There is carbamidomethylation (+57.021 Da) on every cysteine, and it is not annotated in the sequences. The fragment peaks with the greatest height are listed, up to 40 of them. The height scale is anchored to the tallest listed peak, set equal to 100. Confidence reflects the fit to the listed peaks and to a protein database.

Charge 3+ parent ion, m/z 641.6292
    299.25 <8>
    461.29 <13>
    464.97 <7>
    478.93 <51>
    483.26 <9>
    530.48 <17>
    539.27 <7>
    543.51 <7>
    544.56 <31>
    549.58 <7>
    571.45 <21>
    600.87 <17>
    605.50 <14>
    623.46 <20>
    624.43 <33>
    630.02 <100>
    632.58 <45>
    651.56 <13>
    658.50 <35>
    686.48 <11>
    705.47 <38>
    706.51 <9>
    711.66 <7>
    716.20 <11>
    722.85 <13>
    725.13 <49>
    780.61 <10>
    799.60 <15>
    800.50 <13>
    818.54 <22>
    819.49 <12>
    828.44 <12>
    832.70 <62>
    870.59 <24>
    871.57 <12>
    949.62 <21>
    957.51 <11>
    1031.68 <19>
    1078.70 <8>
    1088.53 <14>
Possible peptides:
1) QMSQFSHQMLDEVQSK (confidence 99%)
Modified residues: none; Chemical formula: C80H127N23O28S2; Mass error: -0.2 ppm; Intensity explained: 50%; Backbone bonds with an ion: 8 of 15; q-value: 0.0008; Source protein: TelA-like protein SAV1406 (SAV1406, P60107); Protein positions: 65-80; Species: Staphylococcus aureus; Observed mass: 1921.866 Da
Identified fragments: [(461.29, "y4"), (478.93, "b8-H2O++"), (530.48, "y9-H2O++"), (539.27, "y9++"), (544.56, "b9-H2O++"), (600.87, "b10-H2O++"), (651.56, "y11++"), (658.50, "b11-H2O++"), (705.47, "y6"), (706.51, "y6 iso1"), (722.85, "b12-H2O++"), (725.13, "y12++"), (818.54, "y7"), (819.49, "y7 iso1"), (828.44, "b7-H2O"), (832.70, "y14++"), (949.62, "y8")]

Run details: Biological source: Staphylococcus aureus subsp. aureus str. Newman. Conditions of this sample: strain: Newman; material: cells; medium: chemically defined medium without methionine; treatment: methionine addition after methionine deprivation; dose: 10 mM methionine. Protease: trypsin. Fragment tolerance: 0.5 m/z.